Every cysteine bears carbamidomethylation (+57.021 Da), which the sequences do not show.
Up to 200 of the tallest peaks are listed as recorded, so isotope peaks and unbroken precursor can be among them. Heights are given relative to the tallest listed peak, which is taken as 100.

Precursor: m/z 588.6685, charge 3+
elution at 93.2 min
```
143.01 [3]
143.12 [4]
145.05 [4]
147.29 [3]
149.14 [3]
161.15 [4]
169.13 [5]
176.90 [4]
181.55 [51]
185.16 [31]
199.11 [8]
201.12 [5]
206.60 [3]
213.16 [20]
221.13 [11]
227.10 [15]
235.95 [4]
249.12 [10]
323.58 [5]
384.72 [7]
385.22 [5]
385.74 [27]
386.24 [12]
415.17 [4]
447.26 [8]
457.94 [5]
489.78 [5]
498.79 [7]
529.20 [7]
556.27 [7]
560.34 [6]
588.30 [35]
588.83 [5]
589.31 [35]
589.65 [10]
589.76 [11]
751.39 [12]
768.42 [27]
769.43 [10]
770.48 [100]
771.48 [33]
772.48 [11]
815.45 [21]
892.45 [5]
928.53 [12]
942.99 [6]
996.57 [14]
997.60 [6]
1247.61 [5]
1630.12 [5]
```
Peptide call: VLVDINNPEPLIQTAK
Match confidence: very likely, 90%
Other contenders: nothing close
Molecular formula: C79H134N20O25 | Theoretical neutral mass: 1762.9829 Da | Mass error: +0.4 ppm | Backbone bonds with an ion: 5 of 15 | Source protein: T-complex protein 1 subunit epsilon (Cct5, P80316) | Residues: 155-170 | Observed mass: 1762.984 Da | Order not shown by the fragments: V1-L2, V3-N7, P8-E9, P10-L11, Q13-K16
Labelled peaks:
mz,ion
185.16,a2
199.11,internal-PE-CO
201.12,y2-NH3
213.16,b2
227.10,internal-PE
385.74,y7++
386.24,y7++ iso1
447.26,y4
489.78,y9-H2O++
498.79,y9++
560.34,y5
751.39,b7-NH3
768.42,b7
769.43,b7 iso1
770.48,y7
771.48,y7 iso1
772.48,y7 iso2
996.57,y9

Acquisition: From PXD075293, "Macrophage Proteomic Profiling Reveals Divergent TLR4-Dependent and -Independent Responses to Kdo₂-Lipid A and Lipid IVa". Source species: Mus musculus. Recorded for this sample: strain: immortalized bone-marrow-derived macrophages (iBMDM); material: cells; genotype: wild type; treatment: Pam3CSK4 priming then transfected Kdo2-lipid A (double stimulation); time: 6 h priming then 24 h transfection. Proteins were digested with trypsin. The instrument in this experiment was LTQ Orbitrap Elite; ions were fragmented by HCD.